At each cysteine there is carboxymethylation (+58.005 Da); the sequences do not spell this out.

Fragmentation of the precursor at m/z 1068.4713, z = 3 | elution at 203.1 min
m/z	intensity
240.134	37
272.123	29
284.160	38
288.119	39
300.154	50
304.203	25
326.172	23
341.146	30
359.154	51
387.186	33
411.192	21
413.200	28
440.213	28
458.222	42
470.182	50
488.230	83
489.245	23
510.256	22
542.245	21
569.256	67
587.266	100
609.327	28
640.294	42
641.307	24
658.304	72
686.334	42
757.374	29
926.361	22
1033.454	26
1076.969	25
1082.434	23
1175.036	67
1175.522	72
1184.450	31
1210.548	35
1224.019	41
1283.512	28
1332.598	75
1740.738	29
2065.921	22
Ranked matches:
- VSAEAEVAPVSPEVTQEVVEEHCAS[+79.9663]PEDK: very likely, 85%
- anything else: long shot, 15%
Modifications: phosphorylation on S25; Elemental formula: C131H208N33O56PS; Monoisotopic mass: 3202.3901 Da; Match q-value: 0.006; Species: Callithrix jacchus; Measured neutral mass: 3202.392 Da; Residues the ladder does not order: V1-E4, P9-S11, P12-S25, P26-K29
Fragment annotation:
- 587.266: b6
- 488.230: y4
- 1175.036: y21-H3PO4 2+
- 569.256: b6-H2O
- 359.154: int(TQE)
- 300.154: int(AEV)
- 686.334: b7
- 458.222: b5
- 1224.019: y21 2+
- 288.119: int(SAE)
- 284.160: int(PVS)
- 240.134: b3-H2O
- 1210.548: y22-H3PO4 2+
- 387.186: b4
- 1184.450: y10-H3PO4
- 341.146: int(TQE-H2O)
- 1740.738: y15-H3PO4
- 272.123: int(AEA)
- 757.374: b8
- 440.213: b5-H2O
- 609.327: int(PVSPEV)
- 413.200: int(VSPE)
- 1283.512: y11-H3PO4
- 1033.454: y18-H3PO4 2+
- 1076.969: y19-H3PO4 2+
- 1082.434: y18 2+
- 326.172: int(PEV)
- 926.361: y8-H3PO4
- 2065.921: y18-H3PO4
- 510.256: int(PVSPE)

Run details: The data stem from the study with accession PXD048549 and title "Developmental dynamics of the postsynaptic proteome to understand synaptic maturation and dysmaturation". Species in the dataset: Callithrix jacchus and Mus musculus. Sample details: health: normal; time: adult; extract: postsynaptic density fraction. Cleaved with trypsin. The fragmentation method was HCD, and the measurements were made on Q Exactive HF-X.